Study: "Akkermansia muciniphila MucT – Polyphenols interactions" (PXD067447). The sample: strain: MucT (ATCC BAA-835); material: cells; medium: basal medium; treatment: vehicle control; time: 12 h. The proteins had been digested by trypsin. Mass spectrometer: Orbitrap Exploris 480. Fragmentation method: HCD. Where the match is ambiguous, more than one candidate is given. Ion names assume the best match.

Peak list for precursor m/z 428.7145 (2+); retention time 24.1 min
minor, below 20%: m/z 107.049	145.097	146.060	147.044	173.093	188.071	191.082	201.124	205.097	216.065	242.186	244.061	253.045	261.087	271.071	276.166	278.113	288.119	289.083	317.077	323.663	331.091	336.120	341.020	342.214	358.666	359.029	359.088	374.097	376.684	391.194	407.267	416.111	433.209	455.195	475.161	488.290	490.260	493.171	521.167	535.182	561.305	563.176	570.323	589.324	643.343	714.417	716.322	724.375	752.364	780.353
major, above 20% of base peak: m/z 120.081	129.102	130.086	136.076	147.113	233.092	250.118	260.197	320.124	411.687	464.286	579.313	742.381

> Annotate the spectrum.
y1 +K	147.113
y2 +L	260.197
y3 +F	407.267
y4 +G	464.286
y5 +D	579.313
y6 +Y	742.381
b2 +NY	278.113
y1-18	129.102
y1-17	130.086
y2-18	242.186
y5-18	561.305
b2-17	261.087
a2	250.118
int. GF	205.097
int. DGF	320.124
int. YDG	336.120
int. DGFL	433.209
imm. F	120.081
imm. Y	136.076

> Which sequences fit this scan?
{"NYDGFLK": 0.99}

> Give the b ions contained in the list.
b2.

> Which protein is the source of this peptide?
Protein translocase subunit SecY (secY, B2UQN0), residues 449 to 455.

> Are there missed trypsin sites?
Zero missed sites.